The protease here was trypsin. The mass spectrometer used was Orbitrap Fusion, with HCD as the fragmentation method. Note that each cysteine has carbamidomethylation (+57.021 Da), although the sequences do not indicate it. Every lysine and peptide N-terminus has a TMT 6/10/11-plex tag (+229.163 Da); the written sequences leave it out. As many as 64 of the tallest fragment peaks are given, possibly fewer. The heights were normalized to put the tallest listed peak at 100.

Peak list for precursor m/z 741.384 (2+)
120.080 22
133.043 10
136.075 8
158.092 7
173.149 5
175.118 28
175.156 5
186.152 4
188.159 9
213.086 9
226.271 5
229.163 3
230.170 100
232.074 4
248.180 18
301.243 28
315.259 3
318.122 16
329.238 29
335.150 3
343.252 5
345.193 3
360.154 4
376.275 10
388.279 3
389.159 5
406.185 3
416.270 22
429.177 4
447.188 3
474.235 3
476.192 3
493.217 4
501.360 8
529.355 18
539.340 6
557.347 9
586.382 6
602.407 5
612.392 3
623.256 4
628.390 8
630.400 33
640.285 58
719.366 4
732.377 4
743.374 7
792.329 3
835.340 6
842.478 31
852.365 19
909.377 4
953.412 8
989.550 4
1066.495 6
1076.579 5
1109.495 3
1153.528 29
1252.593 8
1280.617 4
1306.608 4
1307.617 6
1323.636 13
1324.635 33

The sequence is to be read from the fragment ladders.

The neutral mass is 1480.753 Da for the 2+ precursor at m/z 741.384.

y ladder, starting at 19.018 for water plus a proton, read from the C-terminus:
y1 175.118: +156.100 = R
y2 335.150: +160.032 = C(+57.02)
y3 406.185: +71.035 = A
y4 493.217: +87.032 = S
y5 640.285: +147.068 = F
y7 852.365: +212.080 = maybe D + P; order not shown
y8 953.412: +101.047 = T
y9 1066.495: +113.083 = L/I
y10 1153.528: +87.033 = S
What is left from the last y ion to MH+: 328.23 = V with the terminal +229.16

The b series goes from the N-terminus, and its starting value is a proton (1.007):
b1 329.238: +328.231 = V with the terminal +229.16
b2 416.270: +87.032 = S
b3 529.355: +113.085 = L/I
b4 630.400: +101.045 = T
b6 842.478: +212.078 = maybe D + P; order not shown
b7 989.550: +147.072 = F
b8 1076.579: +87.029 = S
Subtracting water and the last b ion from MH+: 387.17 = residues left unassigned

Sequence with mass gaps: VSLT[gap 212.078]FSACR. Read L as L or I.

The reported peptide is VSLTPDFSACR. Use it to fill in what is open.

PD accounts for the 212.078 gap (calc. 212.080).
Its calculated mass is 1480.755 Da, and the precursor gives 1480.753.

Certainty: firm, 99%
Peak annotations: 230.170 = whole tag; 640.285 = y_5; 630.400 = b_4; 842.478 = b_6; 1153.528 = y_10; 329.238 = b_1; 175.118 = y_1; 301.243 = a_1; 120.080 = F immonium; 416.270 = b_2; 852.365 = y_7; 529.355 = b_3; 318.122 = y_2-NH3; 133.043 = C(cam) immonium; 213.086 = PD internal; 501.360 = a_3; 953.412 = y_8; 158.092 = y_1-NH3; 1066.495 = y_9; 835.340 = y_7-NH3; 389.159 = y_3-NH3; 1076.579 = b_8; 602.407 = a_4; 232.074 = AC internal; 732.377 = precursor-H2O^2; 493.217 = y_4; 989.550 = b_7; 360.154 = PDF internal; 623.256 = y_5-NH3; 335.150 = y_2; 388.279 = a_2; 447.188 = PDFS internal; 612.392 = b_4-H2O; 406.185 = y_3; 476.192 = y_4-NH3